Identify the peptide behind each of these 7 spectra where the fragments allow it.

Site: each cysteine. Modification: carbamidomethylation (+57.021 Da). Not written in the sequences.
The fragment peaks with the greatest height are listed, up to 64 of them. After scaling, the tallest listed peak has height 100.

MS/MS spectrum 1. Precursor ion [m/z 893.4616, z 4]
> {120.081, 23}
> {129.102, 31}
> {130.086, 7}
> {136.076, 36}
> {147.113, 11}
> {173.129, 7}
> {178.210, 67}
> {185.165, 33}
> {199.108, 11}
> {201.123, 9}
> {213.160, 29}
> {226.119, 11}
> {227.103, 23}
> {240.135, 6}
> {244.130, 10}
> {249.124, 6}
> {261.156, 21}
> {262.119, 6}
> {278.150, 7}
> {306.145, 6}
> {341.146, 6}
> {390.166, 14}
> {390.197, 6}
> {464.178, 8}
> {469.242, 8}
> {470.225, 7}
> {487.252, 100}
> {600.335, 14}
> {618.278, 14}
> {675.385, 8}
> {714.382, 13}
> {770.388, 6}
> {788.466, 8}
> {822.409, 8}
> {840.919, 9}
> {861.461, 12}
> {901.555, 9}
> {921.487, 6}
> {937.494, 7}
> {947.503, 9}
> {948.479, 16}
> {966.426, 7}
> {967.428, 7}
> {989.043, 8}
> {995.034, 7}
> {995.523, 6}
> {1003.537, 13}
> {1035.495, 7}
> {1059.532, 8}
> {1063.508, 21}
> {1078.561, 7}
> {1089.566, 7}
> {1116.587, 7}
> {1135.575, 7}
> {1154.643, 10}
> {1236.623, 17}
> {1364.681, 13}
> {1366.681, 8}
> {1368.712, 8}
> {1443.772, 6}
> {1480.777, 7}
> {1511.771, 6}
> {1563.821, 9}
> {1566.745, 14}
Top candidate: VILPLDHIVADDFN(+0.98)KNSIPEYIDSFNIPENK
Match probability: 45%
Alternative assignments: VILPLDHIVADDFNKN(+0.98)SIPEYIDSFNIPENK (25%); VILPLDHIVADDFNKNSIPEYIDSFNIPENK picked at isotope +1 (15%)
Fragment matches (best match):
> {120.081, 23} imm(F)
> {129.102, 31} y(1)-H2O
> {130.086, 7} y(1)-NH3
> {136.076, 36} imm(Y)
> {147.113, 11} y(1)
> {173.129, 7} internal SI-CO
> {178.210, 67} ?
> {185.165, 33} a(2)
> {199.108, 11} internal PE-CO
> {201.123, 9} internal SI
> {213.160, 29} b(2)
> {226.119, 11} ?
> {227.103, 23} internal PE
> {240.135, 6} ?
> {244.130, 10} y(4)++
> {249.124, 6} ?
> {261.156, 21} y(2)
> {262.119, 6} internal FN
> {278.150, 7} ?
> {306.145, 6} ?
> {341.146, 6} internal PEN
> {390.166, 14} internal PEY
> {390.197, 6} y(3)
> {464.178, 8} internal DSFN
> {469.242, 8} y(4)-H2O
> {470.225, 7} y(4)-NH3
> {487.252, 100} y(4)
> {600.335, 14} y(5)
> {618.278, 14} internal PEYID
> {675.385, 8} internal PLDHIV
> {714.382, 13} y(6)
> {770.388, 6} ?
> {788.466, 8} b(7)
> {822.409, 8} ?
> {840.919, 9} ?
> {861.461, 12} ?
> {901.555, 9} b(8)
> {921.487, 6} ?
> {937.494, 7} ?
> {947.503, 9} ?
> {948.479, 16} y(8)
> {966.426, 7} ?
> {967.428, 7} ?
> {989.043, 8} ?
> {995.034, 7} b(18)-NH3++
> {995.523, 6} b(18)-NH3++ isotope
> {1003.537, 13} b(18)++
> {1035.495, 7} ?
> {1059.532, 8} ?
> {1063.508, 21} y(9)
> {1078.561, 7} ?
> {1089.566, 7} ?
> {1116.587, 7} b(20)++
> {1135.575, 7} ?
> {1154.643, 10} ?
> {1236.623, 17} ?
> {1364.681, 13} ?
> {1366.681, 8} ?
> {1368.712, 8} ?
> {1443.772, 6} ?
> {1480.777, 7} ?
> {1511.771, 6} ?
> {1563.821, 9} b(14)
> {1566.745, 14} ?

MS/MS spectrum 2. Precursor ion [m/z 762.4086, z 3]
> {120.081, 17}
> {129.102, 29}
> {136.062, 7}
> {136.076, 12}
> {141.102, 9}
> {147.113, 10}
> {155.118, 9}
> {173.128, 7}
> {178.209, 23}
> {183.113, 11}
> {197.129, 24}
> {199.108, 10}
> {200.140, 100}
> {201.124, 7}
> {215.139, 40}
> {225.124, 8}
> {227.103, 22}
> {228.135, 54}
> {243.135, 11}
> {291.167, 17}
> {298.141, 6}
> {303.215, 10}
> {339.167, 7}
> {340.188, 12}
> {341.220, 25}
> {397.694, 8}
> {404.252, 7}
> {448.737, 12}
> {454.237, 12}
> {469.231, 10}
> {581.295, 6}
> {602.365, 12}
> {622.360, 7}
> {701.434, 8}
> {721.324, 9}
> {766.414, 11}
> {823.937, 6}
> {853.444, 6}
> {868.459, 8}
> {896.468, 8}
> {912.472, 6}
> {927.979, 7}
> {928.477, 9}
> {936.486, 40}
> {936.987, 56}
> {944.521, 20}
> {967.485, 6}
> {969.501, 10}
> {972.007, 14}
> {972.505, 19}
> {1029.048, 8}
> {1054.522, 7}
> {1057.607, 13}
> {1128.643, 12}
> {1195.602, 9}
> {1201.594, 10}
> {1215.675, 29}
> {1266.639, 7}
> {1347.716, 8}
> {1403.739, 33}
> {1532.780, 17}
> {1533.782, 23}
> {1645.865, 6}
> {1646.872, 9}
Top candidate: no peptide assigned

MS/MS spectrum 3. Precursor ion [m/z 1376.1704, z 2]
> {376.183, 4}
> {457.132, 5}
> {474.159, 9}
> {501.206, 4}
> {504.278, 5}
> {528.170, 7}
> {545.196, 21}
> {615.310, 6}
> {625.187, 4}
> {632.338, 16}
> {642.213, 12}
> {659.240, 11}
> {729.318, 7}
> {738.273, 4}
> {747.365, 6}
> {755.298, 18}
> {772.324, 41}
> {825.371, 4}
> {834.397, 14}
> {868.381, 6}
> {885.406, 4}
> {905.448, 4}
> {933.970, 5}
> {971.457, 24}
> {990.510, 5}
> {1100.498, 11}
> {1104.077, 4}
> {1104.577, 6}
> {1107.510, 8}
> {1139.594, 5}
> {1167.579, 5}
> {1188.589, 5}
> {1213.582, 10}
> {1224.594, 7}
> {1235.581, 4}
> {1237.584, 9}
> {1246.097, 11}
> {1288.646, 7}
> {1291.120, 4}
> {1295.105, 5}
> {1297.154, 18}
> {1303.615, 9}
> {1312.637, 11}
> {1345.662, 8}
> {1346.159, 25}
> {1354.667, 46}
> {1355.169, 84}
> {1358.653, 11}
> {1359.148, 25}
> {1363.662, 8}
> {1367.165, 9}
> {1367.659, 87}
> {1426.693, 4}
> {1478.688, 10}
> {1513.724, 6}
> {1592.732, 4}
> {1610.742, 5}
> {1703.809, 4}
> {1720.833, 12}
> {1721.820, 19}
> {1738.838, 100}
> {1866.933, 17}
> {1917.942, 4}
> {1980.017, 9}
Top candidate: (+42.01)-DSN(+0.98)NANILKPQSNVLEHSDQKDNK
Match probability: 50%
Alternative assignments: (+42.01)-DSNN(+0.98)ANILKPQSNVLEHSDQKDNK (45%)
Too few site-determining ions to place the modification firmly.
Fragment matches (best match):
> {376.183, 4} y(3)
> {457.132, 5} ?
> {474.159, 9} ?
> {501.206, 4} ?
> {504.278, 5} y(4)
> {528.170, 7} ?
> {545.196, 21} ?
> {615.310, 6} y(5)-NH3
> {625.187, 4} ?
> {632.338, 16} y(5)
> {642.213, 12} ?
> {659.240, 11} ?
> {729.318, 7} ?
> {738.273, 4} ?
> {747.365, 6} y(6)
> {755.298, 18} ?
> {772.324, 41} ?
> {825.371, 4} ?
> {834.397, 14} y(7)
> {868.381, 6} ?
> {885.406, 4} ?
> {905.448, 4} ?
> {933.970, 5} y(16)++
> {971.457, 24} y(8)
> {990.510, 5} y(17)++
> {1100.498, 11} y(9)
> {1104.077, 4} y(19)++
> {1104.577, 6} y(19)++ isotope
> {1107.510, 8} ?
> {1139.594, 5} y(20)++
> {1167.579, 5} ?
> {1188.589, 5} ?
> {1213.582, 10} y(10)
> {1224.594, 7} ?
> {1235.581, 4} ?
> {1237.584, 9} b(22)-NH3++
> {1246.097, 11} b(22)++
> {1288.646, 7} y(23)-H2O++
> {1291.120, 4} ?
> {1295.105, 5} ?
> {1297.154, 18} ?
> {1303.615, 9} ?
> {1312.637, 11} ?
> {1345.662, 8} ?
> {1346.159, 25} ?
> {1354.667, 46} ?
> {1355.169, 84} ?
> {1358.653, 11} ?
> {1359.148, 25} ?
> {1363.662, 8} ?
> {1367.165, 9} precursor-H2O++
> {1367.659, 87} precursor-NH3++
> {1426.693, 4} y(12)
> {1478.688, 10} ?
> {1513.724, 6} y(13)
> {1592.732, 4} ?
> {1610.742, 5} ?
> {1703.809, 4} ?
> {1720.833, 12} y(15)-H2O
> {1721.820, 19} y(15)-NH3
> {1738.838, 100} y(15)
> {1866.933, 17} y(16)
> {1917.942, 4} b(17)
> {1980.017, 9} y(17)

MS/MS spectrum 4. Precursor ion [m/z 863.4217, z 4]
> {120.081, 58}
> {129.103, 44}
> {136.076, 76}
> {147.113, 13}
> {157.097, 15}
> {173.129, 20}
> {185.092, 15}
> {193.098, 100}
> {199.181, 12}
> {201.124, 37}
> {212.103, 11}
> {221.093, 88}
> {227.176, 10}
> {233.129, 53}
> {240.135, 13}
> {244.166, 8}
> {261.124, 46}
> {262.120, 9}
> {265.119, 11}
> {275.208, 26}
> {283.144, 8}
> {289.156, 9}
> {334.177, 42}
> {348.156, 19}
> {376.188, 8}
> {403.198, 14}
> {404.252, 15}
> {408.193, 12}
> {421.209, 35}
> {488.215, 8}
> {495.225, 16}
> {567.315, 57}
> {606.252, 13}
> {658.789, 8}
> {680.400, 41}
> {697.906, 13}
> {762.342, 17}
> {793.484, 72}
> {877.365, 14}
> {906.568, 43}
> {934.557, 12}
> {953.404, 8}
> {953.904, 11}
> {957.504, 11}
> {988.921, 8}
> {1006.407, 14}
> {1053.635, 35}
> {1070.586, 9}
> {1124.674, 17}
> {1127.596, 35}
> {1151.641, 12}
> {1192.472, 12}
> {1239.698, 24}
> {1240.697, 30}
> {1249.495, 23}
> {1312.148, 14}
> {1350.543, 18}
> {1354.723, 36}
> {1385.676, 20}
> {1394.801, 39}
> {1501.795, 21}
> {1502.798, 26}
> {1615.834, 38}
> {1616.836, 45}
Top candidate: GYLSPYFSTNKENM(+15.99)SVNFDDAFILIYEKK picked at isotope +1
Match probability: 50%
Alternative assignments: GYLSPYFSTNKEN(+0.98)M(+15.99)SVNFDDAFILIYEKK (15%); GYLSPYFSTN(+0.98)KENM(+15.99)SVNFDDAFILIYEKK (15%); GYLSPYFSTNKENM(+15.99)SVN(+0.98)FDDAFILIYEKK (10%)
Fragment matches (best match):
> {120.081, 58} imm(F)
> {129.103, 44} y(1)-H2O
> {136.076, 76} imm(Y)
> {147.113, 13} y(1)
> {157.097, 15} internal SP-CO
> {173.129, 20} internal LS-CO
> {185.092, 15} internal SP
> {193.098, 100} a(2)
> {199.181, 12} internal IL-CO
> {201.124, 37} internal LS
> {212.103, 11} ?
> {221.093, 88} b(2)
> {227.176, 10} internal IL
> {233.129, 53} internal PY-CO
> {240.135, 13} ?
> {244.166, 8} ?
> {261.124, 46} internal PY
> {262.120, 9} internal NF
> {265.119, 11} ?
> {275.208, 26} y(2)
> {283.144, 8} ?
> {289.156, 9} ?
> {334.177, 42} b(3)
> {348.156, 19} internal SPY
> {376.188, 8} ?
> {403.198, 14} b(4)-H2O
> {404.252, 15} y(3)
> {408.193, 12} internal PYF
> {421.209, 35} b(4)
> {488.215, 8} ?
> {495.225, 16} internal SPYF
> {567.315, 57} y(4)
> {606.252, 13} ?
> {658.789, 8} ?
> {680.400, 41} y(5)
> {697.906, 13} ?
> {762.342, 17} ?
> {793.484, 72} y(6)
> {877.365, 14} ?
> {906.568, 43} y(7)
> {934.557, 12} ?
> {953.404, 8} ?
> {953.904, 11} ?
> {957.504, 11} ?
> {988.921, 8} ?
> {1006.407, 14} ?
> {1053.635, 35} y(8)
> {1070.586, 9} ?
> {1124.674, 17} y(9)
> {1127.596, 35} ?
> {1151.641, 12} ?
> {1192.472, 12} ?
> {1239.698, 24} y(10)
> {1240.697, 30} y(10) isotope
> {1249.495, 23} ?
> {1312.148, 14} ?
> {1350.543, 18} ?
> {1354.723, 36} y(11)
> {1385.676, 20} ?
> {1394.801, 39} ?
> {1501.795, 21} y(12)
> {1502.798, 26} y(12) isotope
> {1615.834, 38} y(13)
> {1616.836, 45} y(13) isotope

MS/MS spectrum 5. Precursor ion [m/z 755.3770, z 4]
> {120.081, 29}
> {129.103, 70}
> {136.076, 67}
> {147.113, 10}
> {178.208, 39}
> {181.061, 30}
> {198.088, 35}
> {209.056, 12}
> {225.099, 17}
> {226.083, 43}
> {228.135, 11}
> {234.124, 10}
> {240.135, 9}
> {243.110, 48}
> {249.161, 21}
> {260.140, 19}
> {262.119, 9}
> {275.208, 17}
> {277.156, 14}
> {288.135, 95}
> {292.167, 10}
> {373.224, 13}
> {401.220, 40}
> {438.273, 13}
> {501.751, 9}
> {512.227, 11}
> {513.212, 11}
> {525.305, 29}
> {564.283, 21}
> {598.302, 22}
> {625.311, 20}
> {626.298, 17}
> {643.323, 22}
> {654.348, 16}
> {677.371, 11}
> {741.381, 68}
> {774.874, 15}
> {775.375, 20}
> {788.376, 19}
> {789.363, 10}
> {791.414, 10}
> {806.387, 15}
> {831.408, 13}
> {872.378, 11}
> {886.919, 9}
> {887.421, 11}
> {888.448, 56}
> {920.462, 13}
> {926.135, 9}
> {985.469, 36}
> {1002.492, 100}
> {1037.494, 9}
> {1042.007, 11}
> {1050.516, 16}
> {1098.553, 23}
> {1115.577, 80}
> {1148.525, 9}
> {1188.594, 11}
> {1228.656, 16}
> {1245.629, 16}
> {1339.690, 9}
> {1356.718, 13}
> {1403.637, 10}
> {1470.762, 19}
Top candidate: not identified

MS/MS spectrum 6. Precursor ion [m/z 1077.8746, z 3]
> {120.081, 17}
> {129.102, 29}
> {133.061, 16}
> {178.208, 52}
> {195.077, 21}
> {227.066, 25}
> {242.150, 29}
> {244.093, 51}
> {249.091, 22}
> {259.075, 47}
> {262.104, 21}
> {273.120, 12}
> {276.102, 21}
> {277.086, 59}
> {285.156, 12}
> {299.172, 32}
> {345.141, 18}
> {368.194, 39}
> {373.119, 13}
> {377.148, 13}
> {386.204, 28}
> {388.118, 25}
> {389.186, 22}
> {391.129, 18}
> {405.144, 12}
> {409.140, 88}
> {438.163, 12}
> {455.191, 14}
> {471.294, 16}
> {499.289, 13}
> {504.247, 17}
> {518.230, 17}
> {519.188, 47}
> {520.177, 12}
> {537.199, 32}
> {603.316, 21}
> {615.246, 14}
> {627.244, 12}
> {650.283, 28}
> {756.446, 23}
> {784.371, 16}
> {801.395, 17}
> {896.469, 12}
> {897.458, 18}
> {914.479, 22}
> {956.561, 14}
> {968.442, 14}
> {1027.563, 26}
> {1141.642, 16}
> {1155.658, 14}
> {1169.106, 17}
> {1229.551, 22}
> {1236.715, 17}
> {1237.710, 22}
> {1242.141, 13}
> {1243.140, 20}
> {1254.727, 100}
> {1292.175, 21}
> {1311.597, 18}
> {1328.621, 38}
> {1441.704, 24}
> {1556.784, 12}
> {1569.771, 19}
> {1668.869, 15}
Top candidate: IGQSIMNGIIKVPYDKVSYDNFVLQM(+15.99)EN
Match probability: 99%
Monoisotopic mass: 3230.5992 Da | Error: +0.9 ppm | Backbone bonds with an ion: 14 of 27
Fragment matches:
> {120.081, 17} imm(F)
> {129.102, 29} ?
> {133.061, 16} y(1)
> {178.208, 52} ?
> {195.077, 21} ?
> {227.066, 25} ?
> {242.150, 29} internal LQ
> {244.093, 51} y(2)-H2O
> {249.091, 22} internal M(+15.99)E-CO
> {259.075, 47} internal M(+15.99)E-H2O
> {262.104, 21} y(2)
> {273.120, 12} internal GQS
> {276.102, 21} internal QM(+15.99)
> {277.086, 59} internal M(+15.99)E
> {285.156, 12} internal NGI
> {299.172, 32} b(3)
> {345.141, 18} y(3)-CH4SO
> {368.194, 39} b(4)-H2O
> {373.119, 13} ?
> {377.148, 13} internal DNF
> {386.204, 28} b(4)
> {388.118, 25} ?
> {389.186, 22} internal LQM(+15.99)
> {391.129, 18} y(3)-H2O
> {405.144, 12} internal QM(+15.99)E
> {409.140, 88} y(3)
> {438.163, 12} ?
> {455.191, 14} ?
> {471.294, 16} a(5)
> {499.289, 13} b(5)
> {504.247, 17} internal PYDK
> {518.230, 17} internal LQM(+15.99)E
> {519.188, 47} y(4)-H2O
> {520.177, 12} y(4)-NH3
> {537.199, 32} y(4)
> {603.316, 21} internal PYDKV
> {615.246, 14} ?
> {627.244, 12} ?
> {650.283, 28} y(5)
> {756.446, 23} ?
> {784.371, 16} b(8)-NH3
> {801.395, 17} b(8)
> {896.469, 12} b(9)-H2O
> {897.458, 18} b(9)-NH3
> {914.479, 22} b(9)
> {956.561, 14} ?
> {968.442, 14} ?
> {1027.563, 26} b(10)
> {1141.642, 16} ?
> {1155.658, 14} b(11)
> {1169.106, 17} ?
> {1229.551, 22} ?
> {1236.715, 17} b(12)-H2O
> {1237.710, 22} b(12)-NH3
> {1242.141, 13} b(22)++
> {1243.140, 20} ?
> {1254.727, 100} b(12)
> {1292.175, 21} ?
> {1311.597, 18} y(11)-CH4SO
> {1328.621, 38} ?
> {1441.704, 24} ?
> {1556.784, 12} ?
> {1569.771, 19} ?
> {1668.869, 15} ?

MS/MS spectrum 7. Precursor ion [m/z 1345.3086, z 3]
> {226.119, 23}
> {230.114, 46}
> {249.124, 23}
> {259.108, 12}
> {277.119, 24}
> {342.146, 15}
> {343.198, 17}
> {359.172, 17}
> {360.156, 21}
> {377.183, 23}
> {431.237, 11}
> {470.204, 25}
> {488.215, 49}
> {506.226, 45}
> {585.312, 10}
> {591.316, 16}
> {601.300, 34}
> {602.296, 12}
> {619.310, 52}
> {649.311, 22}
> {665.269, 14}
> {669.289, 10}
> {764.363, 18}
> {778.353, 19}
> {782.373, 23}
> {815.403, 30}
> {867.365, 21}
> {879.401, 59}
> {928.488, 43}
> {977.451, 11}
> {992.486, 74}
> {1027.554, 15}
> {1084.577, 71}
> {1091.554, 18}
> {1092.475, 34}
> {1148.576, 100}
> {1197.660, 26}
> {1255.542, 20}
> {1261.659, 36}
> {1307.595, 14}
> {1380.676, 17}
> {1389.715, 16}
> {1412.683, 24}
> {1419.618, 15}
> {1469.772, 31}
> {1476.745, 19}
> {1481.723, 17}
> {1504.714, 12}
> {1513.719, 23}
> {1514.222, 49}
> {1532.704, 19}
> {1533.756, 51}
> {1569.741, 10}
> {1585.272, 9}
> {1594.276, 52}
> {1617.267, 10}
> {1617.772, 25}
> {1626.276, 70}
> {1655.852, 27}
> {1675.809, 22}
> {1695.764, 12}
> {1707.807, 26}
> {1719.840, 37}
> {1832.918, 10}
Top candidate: none found

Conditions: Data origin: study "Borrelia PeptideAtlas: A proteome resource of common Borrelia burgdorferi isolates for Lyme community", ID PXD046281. The specimen is from Borreliella burgdorferi.